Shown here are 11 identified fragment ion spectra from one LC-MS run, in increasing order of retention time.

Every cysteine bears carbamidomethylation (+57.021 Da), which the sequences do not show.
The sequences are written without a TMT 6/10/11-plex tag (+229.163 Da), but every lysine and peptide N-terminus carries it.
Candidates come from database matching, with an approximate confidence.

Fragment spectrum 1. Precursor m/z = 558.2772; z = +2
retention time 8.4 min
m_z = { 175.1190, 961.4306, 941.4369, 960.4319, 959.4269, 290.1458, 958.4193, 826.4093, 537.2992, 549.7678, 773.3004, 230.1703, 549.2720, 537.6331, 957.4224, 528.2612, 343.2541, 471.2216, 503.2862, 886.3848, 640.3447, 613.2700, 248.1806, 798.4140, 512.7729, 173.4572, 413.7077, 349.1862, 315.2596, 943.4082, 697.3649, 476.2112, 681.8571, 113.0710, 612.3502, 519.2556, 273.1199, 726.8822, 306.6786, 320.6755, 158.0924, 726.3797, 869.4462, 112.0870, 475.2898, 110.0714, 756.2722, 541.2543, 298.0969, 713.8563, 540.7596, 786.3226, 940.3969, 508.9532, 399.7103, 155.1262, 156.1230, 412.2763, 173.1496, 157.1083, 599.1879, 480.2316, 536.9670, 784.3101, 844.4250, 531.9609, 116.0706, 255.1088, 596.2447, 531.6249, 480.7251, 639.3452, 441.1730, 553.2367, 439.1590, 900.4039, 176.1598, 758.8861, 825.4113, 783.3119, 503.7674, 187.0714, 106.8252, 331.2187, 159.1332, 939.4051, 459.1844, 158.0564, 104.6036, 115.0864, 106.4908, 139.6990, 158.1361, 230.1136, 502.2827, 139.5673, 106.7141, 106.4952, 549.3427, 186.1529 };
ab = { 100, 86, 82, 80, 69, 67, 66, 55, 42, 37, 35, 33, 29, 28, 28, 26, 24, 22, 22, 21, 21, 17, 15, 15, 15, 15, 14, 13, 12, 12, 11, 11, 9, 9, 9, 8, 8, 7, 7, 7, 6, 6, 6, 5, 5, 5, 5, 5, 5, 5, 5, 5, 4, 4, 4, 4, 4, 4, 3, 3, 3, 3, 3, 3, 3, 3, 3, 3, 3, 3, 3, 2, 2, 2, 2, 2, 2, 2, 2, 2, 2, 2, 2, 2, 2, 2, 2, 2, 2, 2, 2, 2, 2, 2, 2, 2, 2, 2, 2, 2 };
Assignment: LCHGEDR
Estimated probability: 0.99
PTMs: only the fixed ones
Elemental formula: C42[13C]4H75N14[15N]O15S
Share of listed intensity explained: 50%
Identified fragments:
110.0714,H immonium
112.0870,R-17 immonium
157.1083,y1-18
158.0924,y1-17
175.1190,y1
187.0714,GE internal
230.1703,cleaved tag
273.1199,y2-17
290.1458,y2
298.0969,CH internal
315.2596,a1
343.2541,b1
349.1862,b4(2+)
413.7077,b5(2+)
439.1590,HGED internal
459.1844,y4-17
471.2216,b6(2+)
475.2898,a2
476.2112,y4
503.2862,b2
549.2720,prec-18(2+)
549.7678,prec-17(2+)
596.2447,y5-17
612.3502,a3
613.2700,y5
640.3447,b3
697.3649,b4
756.2722,y6-17
773.3004,y6
798.4140,a5
826.4093,b5
941.4369,b6

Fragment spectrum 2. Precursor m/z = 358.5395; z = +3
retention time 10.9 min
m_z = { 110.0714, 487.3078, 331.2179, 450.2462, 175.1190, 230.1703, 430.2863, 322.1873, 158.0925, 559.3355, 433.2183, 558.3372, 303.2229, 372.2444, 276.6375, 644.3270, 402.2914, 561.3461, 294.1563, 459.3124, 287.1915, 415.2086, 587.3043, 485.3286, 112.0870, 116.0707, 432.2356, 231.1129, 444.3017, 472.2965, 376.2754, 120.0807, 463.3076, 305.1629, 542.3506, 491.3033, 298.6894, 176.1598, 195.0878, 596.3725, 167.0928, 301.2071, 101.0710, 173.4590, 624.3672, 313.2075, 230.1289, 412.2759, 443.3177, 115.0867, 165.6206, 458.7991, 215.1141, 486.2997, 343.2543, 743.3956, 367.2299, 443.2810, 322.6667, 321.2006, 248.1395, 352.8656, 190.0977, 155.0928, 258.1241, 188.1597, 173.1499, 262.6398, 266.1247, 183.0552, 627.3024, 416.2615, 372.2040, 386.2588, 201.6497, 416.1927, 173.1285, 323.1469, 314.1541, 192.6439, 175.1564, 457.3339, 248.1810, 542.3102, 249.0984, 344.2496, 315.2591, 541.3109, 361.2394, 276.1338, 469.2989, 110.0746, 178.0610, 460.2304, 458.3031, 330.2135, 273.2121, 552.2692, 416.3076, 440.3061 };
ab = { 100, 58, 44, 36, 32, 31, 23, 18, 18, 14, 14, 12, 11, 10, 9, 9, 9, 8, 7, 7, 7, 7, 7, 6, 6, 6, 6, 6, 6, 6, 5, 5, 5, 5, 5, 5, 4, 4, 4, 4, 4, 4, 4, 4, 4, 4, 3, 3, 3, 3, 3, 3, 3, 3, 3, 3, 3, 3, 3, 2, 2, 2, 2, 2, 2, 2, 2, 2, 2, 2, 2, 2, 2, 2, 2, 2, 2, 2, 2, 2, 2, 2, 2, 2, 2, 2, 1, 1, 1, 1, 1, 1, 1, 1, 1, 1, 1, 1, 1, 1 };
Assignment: TVGHQFR
Estimated probability: 0.99
PTMs: only the fixed ones
Elemental formula: C45[13C]4H77N14[15N]O12
Share of listed intensity explained: 69%
Identified fragments:
101.0710,Q immonium
110.0714,H immonium
112.0870,R-17 immonium
120.0807,F immonium
158.0925,y1-17
167.0928,GH-28 internal
175.1190,y1
195.0878,GH internal
230.1703,cleaved tag
248.1395,QF-28 internal
266.1247,HQ internal
276.1338,QF internal
294.1563,y4(2+)
303.2229,a1
305.1629,y2-17
314.1541,y5-17(2+)
322.1873,y2
322.6667,y5(2+)
323.1469,GHQ internal
331.2179,b1
352.8656,prec-17(3+)
372.2040,y6(2+)
402.2914,a2
412.2759,b2-18
430.2863,b2
432.2356,y3-18
433.2183,y3-17
450.2462,y3
459.3124,a3
469.2989,b3-18
487.3078,b3
587.3043,y4
596.3725,a4
624.3672,b4
627.3024,y5-17
644.3270,y5
743.3956,y6

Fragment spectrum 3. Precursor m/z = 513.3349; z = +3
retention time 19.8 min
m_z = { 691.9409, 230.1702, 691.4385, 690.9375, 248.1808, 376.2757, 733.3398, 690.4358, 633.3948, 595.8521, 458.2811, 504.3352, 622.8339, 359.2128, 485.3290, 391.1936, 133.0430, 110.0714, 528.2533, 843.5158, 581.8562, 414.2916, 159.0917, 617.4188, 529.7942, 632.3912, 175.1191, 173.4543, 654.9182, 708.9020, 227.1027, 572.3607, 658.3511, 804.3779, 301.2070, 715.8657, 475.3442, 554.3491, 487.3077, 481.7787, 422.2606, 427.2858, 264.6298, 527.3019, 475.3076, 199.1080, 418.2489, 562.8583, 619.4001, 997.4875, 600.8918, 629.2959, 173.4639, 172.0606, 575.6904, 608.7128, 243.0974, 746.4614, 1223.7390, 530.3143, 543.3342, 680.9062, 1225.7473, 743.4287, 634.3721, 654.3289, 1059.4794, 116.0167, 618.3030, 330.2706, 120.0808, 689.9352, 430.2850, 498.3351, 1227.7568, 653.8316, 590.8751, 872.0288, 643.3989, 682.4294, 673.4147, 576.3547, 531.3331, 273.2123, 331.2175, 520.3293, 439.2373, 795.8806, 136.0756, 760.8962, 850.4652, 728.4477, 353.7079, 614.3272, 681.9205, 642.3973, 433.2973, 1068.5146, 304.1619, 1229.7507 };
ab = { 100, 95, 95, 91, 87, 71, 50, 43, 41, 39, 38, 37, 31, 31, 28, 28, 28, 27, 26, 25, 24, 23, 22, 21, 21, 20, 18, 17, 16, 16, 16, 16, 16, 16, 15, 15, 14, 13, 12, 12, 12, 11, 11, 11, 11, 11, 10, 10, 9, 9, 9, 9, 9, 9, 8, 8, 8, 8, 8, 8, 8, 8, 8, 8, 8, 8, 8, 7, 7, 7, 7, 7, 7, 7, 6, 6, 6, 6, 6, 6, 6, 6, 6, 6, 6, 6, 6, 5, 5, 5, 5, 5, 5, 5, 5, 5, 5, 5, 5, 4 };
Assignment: AIEVYKK
Estimated probability: 0.90
PTMs: only the fixed ones
Elemental formula: C64[13C]12H127N12[15N]3O17
Share of listed intensity explained: 15%
Identified fragments:
136.0756,Y immonium
230.1702,cleaved tag
273.2123,a1
301.2070,b1
376.2757,y1
414.2916,b2
498.3351,y4(2+)
543.3342,b3
554.3491,y5-17(2+)
562.8583,y5(2+)
619.4001,y6(2+)
642.3973,b4

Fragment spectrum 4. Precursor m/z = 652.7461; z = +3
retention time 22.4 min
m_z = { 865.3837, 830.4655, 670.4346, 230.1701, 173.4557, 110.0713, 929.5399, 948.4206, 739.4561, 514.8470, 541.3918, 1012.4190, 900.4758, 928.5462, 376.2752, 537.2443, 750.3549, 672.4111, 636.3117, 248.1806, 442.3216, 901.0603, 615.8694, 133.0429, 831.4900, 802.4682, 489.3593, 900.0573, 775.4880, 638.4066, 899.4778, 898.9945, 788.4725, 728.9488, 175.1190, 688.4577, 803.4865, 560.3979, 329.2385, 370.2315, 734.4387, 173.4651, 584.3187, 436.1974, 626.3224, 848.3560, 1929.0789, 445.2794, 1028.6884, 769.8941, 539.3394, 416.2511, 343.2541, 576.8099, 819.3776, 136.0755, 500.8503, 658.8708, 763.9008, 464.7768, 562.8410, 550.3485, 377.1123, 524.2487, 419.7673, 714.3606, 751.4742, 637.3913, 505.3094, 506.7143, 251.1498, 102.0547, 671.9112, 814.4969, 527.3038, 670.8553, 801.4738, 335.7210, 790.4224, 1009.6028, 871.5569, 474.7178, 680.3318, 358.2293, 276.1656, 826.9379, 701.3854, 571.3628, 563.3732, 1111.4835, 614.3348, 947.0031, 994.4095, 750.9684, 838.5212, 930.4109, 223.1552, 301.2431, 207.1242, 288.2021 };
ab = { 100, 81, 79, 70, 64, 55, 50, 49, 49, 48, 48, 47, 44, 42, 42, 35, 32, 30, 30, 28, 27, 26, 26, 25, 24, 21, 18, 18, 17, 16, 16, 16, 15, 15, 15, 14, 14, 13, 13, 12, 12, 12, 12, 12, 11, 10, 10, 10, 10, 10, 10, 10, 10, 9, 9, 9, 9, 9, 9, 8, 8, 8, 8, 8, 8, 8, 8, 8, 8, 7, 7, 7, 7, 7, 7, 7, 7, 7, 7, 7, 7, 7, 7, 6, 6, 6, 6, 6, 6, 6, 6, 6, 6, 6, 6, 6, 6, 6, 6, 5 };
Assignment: VQITKPPPNFK
Estimated probability: 0.85
PTMs: only the fixed ones
Elemental formula: C84[13C]12H157N18[15N]3O21
Share of listed intensity explained: 16%
Identified fragments:
230.1701,cleaved tag
301.2431,a1
329.2385,b1
376.2752,y1
416.2511,y5(2+)
464.7768,y6(2+)
514.8470,b5(2+)
563.3732,b6(2+)
637.3913,y3
734.4387,y4
814.4969,y10(2+)
831.4900,y5
928.5462,y6
1028.6884,b5

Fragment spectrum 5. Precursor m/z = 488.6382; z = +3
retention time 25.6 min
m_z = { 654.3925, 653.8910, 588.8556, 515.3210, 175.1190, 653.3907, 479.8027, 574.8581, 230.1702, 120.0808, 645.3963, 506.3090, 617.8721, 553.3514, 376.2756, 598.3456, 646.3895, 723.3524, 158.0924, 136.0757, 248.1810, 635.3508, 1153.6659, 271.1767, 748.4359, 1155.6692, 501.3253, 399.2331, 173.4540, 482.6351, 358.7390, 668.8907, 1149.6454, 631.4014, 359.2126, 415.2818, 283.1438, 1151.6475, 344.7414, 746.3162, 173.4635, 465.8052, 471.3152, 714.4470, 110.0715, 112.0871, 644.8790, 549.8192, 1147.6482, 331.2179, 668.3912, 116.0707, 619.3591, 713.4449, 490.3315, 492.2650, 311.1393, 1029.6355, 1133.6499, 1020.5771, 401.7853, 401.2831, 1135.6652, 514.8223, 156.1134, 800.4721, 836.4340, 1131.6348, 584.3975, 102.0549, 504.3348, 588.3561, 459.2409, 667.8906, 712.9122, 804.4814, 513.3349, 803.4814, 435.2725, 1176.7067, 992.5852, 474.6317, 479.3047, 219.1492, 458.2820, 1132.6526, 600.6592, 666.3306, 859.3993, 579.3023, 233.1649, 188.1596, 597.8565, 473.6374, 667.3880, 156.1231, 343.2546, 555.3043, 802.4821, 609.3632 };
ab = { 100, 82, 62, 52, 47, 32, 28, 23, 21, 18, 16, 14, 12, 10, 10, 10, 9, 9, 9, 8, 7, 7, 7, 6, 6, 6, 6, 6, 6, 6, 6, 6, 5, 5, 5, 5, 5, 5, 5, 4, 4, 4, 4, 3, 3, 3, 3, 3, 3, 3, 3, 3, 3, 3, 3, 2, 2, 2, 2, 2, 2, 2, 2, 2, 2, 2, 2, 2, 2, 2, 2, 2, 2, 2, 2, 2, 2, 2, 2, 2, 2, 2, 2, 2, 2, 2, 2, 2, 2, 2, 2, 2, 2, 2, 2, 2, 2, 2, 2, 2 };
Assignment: EKLEAFLR
Estimated probability: 0.99
PTMs: only the fixed ones
Elemental formula: C62[13C]8H116N14[15N]2O17
Share of listed intensity explained: 40%
Identified fragments:
102.0549,E immonium
112.0871,R-17 immonium
120.0808,F immonium
158.0924,y1-17
175.1190,y1
230.1702,cleaved tag
271.1767,y2-17
331.2179,a1
358.7390,b2(2+)
359.2126,b1
415.2818,b3(2+)
435.2725,y3
479.8027,b4(2+)
482.6351,prec-18(3+)
506.3090,y4
515.3210,b5(2+)
553.3514,y7(2+)
588.8556,b6(2+)
635.3508,y5
645.3963,b7(2+)
748.4359,y6
1029.6355,b5
1176.7067,b6

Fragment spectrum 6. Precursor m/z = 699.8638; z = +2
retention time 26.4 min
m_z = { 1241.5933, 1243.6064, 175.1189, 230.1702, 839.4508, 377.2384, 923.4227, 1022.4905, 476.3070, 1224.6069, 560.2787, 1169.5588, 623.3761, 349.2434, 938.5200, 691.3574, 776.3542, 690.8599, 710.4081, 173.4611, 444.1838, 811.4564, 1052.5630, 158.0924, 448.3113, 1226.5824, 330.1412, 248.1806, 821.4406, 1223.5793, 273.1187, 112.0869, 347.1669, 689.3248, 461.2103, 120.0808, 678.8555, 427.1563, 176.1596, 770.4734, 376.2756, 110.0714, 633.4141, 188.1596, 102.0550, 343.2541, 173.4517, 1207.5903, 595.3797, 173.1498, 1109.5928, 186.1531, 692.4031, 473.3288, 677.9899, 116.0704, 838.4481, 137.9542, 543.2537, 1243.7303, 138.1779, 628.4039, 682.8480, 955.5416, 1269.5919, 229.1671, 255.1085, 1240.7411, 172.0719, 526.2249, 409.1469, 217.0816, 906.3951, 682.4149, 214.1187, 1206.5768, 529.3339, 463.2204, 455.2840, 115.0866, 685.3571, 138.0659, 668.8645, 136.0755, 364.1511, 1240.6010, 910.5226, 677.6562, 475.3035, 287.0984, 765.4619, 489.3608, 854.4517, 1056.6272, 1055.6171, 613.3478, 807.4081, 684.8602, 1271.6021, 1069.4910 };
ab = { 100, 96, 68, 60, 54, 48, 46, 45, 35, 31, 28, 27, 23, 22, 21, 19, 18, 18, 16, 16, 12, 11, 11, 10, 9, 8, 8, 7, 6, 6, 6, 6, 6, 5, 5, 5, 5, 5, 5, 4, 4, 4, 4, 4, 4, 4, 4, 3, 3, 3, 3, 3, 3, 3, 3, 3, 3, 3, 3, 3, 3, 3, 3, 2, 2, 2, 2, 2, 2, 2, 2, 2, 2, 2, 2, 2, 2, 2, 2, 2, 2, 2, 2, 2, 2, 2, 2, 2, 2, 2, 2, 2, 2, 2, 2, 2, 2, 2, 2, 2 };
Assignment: FVFSEVNGDR
Estimated probability: 0.99
PTMs: only the fixed ones
Elemental formula: C60[13C]4H96N15[15N]O19
Share of listed intensity explained: 64%
Identified fragments:
102.0550,E immonium
112.0869,R-17 immonium
120.0808,F immonium
158.0924,y1-17
172.0719,NG internal
175.1189,y1
214.1187,VN internal
217.0816,SE internal
230.1702,cleaved tag
273.1187,y2-17
287.0984,NGD internal
330.1412,y3-17
347.1669,y3
349.2434,a1
364.1511,FSE internal
377.2384,b1
444.1838,y4-17
448.3113,a2
461.2103,y4
463.2204,VFSE internal
476.3070,b2
543.2537,y5-17
560.2787,y5
595.3797,a3
623.3761,b3
682.4149,a4
689.3248,y6
690.8599,prec-18(2+)
691.3574,prec-17(2+)
692.4031,b4-18
710.4081,b4
776.3542,y7
811.4564,a5
821.4406,b5-18
839.4508,b5
906.3951,y8-17
910.5226,a6
923.4227,y8
938.5200,b6
1022.4905,y9
1052.5630,b7
1109.5928,b8
1207.5903,b9-17
1224.6069,b9

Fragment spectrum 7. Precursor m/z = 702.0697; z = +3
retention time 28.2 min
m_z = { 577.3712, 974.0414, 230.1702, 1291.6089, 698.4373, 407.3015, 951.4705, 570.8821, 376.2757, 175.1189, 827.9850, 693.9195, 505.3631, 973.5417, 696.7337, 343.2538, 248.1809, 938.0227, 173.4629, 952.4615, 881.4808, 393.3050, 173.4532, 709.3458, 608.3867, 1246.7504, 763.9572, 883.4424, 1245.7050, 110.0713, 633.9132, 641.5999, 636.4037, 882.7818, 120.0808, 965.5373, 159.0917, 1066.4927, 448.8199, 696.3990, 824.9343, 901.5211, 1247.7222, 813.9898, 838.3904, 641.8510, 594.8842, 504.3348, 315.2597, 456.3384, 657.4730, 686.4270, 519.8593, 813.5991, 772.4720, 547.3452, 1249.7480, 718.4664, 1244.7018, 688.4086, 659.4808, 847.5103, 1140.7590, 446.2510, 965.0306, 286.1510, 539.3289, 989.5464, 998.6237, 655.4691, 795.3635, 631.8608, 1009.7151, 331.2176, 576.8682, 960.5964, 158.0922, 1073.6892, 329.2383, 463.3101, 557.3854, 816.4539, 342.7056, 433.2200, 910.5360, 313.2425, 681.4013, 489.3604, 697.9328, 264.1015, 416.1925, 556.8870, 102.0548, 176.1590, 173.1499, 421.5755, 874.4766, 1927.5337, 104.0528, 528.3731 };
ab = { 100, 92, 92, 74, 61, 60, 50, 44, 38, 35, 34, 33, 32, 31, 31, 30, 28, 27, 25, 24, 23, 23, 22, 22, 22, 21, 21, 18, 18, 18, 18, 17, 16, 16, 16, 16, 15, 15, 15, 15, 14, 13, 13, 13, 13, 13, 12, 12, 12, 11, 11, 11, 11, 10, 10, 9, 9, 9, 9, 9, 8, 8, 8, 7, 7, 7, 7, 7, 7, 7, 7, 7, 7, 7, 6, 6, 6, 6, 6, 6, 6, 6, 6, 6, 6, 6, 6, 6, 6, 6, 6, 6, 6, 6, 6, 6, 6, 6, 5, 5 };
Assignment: LLKPQDLEMQFQR
Estimated probability: 0.99
PTMs: only the fixed ones
Elemental formula: C89[13C]8H160N22[15N]2O25S
Share of listed intensity explained: 46%
Identified fragments:
102.0548,E immonium
104.0528,M immonium
120.0808,F immonium
158.0922,y1-17
175.1189,y1
230.1702,cleaved tag
286.1510,y2-17
315.2597,a1
343.2538,b1
407.3015,b3(2+)
433.2200,y3-17
456.3384,b2
519.8593,b5(2+)
577.3712,b6(2+)
633.9132,b7(2+)
696.3990,prec-17(3+)
696.7337,prec-17(3+)+i
698.4373,b8(2+)
709.3458,y5
763.9572,b9(2+)
813.5991,b3
824.9343,y11(2+)
827.9850,b10(2+)
838.3904,y6
881.4808,y12(2+)
901.5211,b11(2+)
951.4705,y7
965.5373,b12(2+)
1066.4927,y8
1291.6089,y10
Apparently also in the isolation window: TLLETLQK [z=2] - y1 376.2757, y2 504.3348, b3 557.3854, b4 686.4270, y4 718.4664, y5 847.5103, y6 960.5964

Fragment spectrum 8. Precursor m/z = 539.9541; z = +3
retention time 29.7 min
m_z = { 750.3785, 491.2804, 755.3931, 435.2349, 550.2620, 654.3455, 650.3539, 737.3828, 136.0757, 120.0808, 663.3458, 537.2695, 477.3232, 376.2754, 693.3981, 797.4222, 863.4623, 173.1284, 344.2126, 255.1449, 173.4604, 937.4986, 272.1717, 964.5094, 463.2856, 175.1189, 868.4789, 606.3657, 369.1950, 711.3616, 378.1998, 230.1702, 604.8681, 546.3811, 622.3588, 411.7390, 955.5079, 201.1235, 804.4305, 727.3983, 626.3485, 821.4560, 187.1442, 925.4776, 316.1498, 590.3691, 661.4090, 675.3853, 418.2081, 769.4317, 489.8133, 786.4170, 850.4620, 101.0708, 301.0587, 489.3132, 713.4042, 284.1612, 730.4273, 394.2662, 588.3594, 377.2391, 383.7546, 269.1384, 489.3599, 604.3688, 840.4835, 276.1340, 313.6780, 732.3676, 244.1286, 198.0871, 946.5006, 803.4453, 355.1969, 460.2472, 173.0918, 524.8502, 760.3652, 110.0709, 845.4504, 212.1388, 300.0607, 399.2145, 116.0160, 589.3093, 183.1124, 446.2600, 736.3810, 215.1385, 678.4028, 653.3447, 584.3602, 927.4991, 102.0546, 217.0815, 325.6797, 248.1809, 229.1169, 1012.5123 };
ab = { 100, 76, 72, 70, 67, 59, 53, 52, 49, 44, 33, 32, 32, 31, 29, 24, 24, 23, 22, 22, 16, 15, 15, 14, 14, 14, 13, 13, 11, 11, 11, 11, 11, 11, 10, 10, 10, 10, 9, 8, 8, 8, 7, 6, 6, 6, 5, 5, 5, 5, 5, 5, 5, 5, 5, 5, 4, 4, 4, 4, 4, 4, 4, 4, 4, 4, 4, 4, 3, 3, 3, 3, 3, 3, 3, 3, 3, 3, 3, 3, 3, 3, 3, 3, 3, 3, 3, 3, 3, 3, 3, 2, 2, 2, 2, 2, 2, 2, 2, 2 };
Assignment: NFYTLSIDYPR
Estimated probability: 0.99
PTMs: only the fixed ones
Elemental formula: C73[13C]4H113N16[15N]O21
Share of listed intensity explained: 65%
Identified fragments:
120.0808,F immonium
136.0757,Y immonium
173.1284,LS-28 internal
175.1189,y1
183.1124,LS-18 internal
187.1442,TL-28 internal
201.1235,LS internal
215.1385,TL internal
229.1169,ID internal
230.1702,cleaved tag
255.1449,y2-17
272.1717,y2
316.1498,SID internal
344.2126,b1
378.1998,YTL internal
418.2081,y3-17
435.2349,y3
463.2856,a2
491.2804,b2
550.2620,y4
626.3485,a3
654.3455,b3
663.3458,y5
727.3983,a4
732.3676,y6-18
737.3828,b4-18
750.3785,y6
755.3931,b4
840.4835,a5
845.4504,y7-18
850.4620,b5-18
863.4623,y7
868.4789,b5
937.4986,b6-18
946.5006,y8-18
955.5079,b6
964.5094,y8
Apparently also in the isolation window: FCLFQSETK [z=3] - y1 376.2754, y2 477.3232, b2 537.2695, y3 606.3657, b3 650.3539, y4 693.3981, b4 797.4222, y5 821.4560, b5 925.4776, b6 1012.5123

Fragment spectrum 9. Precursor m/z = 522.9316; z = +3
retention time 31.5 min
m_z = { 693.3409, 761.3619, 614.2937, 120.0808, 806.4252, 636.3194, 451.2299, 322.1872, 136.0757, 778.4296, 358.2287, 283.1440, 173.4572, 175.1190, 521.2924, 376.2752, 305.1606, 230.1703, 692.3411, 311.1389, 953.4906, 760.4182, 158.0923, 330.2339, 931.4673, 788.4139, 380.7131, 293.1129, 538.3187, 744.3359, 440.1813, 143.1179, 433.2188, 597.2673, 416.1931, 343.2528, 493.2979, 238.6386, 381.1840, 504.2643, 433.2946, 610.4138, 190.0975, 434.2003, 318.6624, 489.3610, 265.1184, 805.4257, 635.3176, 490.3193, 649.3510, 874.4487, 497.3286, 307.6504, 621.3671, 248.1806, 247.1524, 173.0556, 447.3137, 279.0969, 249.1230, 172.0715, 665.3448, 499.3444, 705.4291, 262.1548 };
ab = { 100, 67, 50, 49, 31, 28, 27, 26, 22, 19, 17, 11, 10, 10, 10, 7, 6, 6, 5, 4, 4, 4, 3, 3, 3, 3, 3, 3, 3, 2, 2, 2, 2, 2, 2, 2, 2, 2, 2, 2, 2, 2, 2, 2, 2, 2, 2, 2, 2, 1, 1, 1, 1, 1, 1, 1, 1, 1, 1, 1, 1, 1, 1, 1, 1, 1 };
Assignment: QYDGIFYEFR
Estimated probability: 0.99
PTMs: only the fixed ones
Elemental formula: C72[13C]4H104N15[15N]O20
Share of listed intensity explained: 89%
Identified fragments:
120.0808,F immonium
136.0757,Y immonium
158.0923,y1-17
173.0556,DG internal
175.1190,y1
230.1703,cleaved tag
265.1184,YE-28 internal
279.0969,YD internal
283.1440,FY-28 internal
293.1129,YE internal
305.1606,y2-17
307.6504,y4(2+)
311.1389,FY internal
322.1872,y2
330.2339,a1
358.2287,b1
381.1840,y5(2+)
433.2188,y3-18
434.2003,y3-17
440.1813,FYE internal
451.2299,y3
493.2979,a2
504.2643,b2-17
521.2924,b2
597.2673,y4-17
614.2937,y4
636.3194,b3
665.3448,a4
693.3409,b4
744.3359,y5-17
761.3619,y5
778.4296,a5
788.4139,b5-18
806.4252,b5
874.4487,y6
931.4673,y7
953.4906,b6

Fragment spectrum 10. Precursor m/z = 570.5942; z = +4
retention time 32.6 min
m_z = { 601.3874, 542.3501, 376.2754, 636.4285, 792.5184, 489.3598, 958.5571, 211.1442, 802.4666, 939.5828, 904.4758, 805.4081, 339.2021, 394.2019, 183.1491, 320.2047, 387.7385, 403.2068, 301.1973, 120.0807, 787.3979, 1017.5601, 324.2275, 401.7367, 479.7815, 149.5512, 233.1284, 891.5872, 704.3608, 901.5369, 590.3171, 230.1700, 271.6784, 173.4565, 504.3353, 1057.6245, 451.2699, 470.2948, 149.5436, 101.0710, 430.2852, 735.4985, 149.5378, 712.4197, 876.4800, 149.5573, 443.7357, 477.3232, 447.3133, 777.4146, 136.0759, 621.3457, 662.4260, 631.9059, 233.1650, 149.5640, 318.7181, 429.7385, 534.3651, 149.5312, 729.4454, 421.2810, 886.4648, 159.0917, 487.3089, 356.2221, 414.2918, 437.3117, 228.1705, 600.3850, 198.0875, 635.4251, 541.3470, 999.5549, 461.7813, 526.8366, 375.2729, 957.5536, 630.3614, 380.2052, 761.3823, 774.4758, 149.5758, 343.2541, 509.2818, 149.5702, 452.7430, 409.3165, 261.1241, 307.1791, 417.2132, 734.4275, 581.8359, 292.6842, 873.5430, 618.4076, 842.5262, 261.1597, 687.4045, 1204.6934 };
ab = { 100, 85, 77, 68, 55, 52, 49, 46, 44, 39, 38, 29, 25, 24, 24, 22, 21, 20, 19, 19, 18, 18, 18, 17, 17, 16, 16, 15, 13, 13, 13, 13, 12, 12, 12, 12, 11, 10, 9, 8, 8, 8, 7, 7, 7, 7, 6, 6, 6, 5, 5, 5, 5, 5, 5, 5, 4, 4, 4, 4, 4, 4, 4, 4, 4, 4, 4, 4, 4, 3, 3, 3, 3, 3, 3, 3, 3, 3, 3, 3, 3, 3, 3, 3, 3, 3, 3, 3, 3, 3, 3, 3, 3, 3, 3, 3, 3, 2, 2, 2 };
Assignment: SLCNTVIPIIPLQPQK
Estimated probability: 0.99
PTMs: only the fixed ones
Elemental formula: C98[13C]8H181N23[15N]2O27S
Share of listed intensity explained: 38%
Identified fragments:
101.0710,Q immonium
230.1700,cleaved tag
292.6842,y3-17(2+)
301.1973,y3(2+)
324.2275,IPI internal
339.2021,PLQ internal
376.2754,y1
421.2810,PIIP internal
430.2852,b2
437.3117,IPII internal
461.7813,y6-17(2+)
470.2948,y6(2+)
487.3089,y2-17
504.3353,y2
526.8366,y7(2+)
534.3651,PIIPL internal
590.3171,b3
601.3874,y3
631.9059,y9(2+)
662.4260,PIIPLQ internal
704.3608,b4
712.4197,y4-17
729.4454,y4
777.4146,a5
787.3979,b5-18
805.4081,b5
842.5262,y5
876.4800,a6
886.4648,b6-18
904.4758,b6
939.5828,y6
999.5549,b7-18
1017.5601,b7

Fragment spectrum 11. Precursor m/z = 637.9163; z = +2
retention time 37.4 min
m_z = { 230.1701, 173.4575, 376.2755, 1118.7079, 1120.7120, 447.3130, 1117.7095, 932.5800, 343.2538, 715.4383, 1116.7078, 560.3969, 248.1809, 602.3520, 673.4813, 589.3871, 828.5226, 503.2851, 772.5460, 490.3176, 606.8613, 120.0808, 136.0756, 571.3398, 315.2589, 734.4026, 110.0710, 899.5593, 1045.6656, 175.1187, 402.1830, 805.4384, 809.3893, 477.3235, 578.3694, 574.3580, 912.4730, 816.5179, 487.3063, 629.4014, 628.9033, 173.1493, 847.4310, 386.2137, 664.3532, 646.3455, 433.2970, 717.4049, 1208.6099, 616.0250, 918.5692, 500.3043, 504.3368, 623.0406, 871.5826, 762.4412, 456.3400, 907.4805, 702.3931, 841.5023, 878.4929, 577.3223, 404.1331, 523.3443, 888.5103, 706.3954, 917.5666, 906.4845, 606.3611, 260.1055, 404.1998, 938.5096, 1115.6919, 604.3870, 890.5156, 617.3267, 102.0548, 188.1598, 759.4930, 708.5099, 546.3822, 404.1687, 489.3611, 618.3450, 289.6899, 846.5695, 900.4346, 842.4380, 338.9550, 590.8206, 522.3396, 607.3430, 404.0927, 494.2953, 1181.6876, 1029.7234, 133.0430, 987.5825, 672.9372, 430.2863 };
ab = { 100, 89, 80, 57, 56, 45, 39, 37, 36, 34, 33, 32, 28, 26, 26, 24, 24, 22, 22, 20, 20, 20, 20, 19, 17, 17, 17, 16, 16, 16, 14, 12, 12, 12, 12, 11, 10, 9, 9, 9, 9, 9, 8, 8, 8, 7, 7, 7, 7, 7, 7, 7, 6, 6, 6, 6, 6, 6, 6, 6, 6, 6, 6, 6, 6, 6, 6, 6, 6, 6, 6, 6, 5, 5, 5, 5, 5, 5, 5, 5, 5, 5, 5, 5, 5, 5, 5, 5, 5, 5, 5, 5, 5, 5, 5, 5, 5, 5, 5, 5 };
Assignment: LCVIIAK
Estimated probability: 0.99
PTMs: only the fixed ones
Elemental formula: C53[13C]8H109N11[15N]2O13S
Share of listed intensity explained: 37%
Identified fragments:
133.0430,C(cam) immonium
230.1701,cleaved tag
315.2589,a1
343.2538,b1
376.2755,y1
430.2863,y2-17
447.3130,y2
503.2851,b2
560.3969,y3
574.3580,a3
602.3520,b3
629.4014,prec-17(2+)
673.4813,y4
715.4383,b4
772.5460,y5
828.5226,b5
899.5593,b6
932.5800,y6

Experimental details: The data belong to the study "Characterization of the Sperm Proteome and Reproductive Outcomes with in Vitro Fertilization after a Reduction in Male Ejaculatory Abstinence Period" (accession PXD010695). Sample from Homo sapiens. Sample details: material: sperm from semen; clinical group: normal. Protease: trypsin. Note that the data were acquired on Orbitrap Fusion with HCD fragmentation.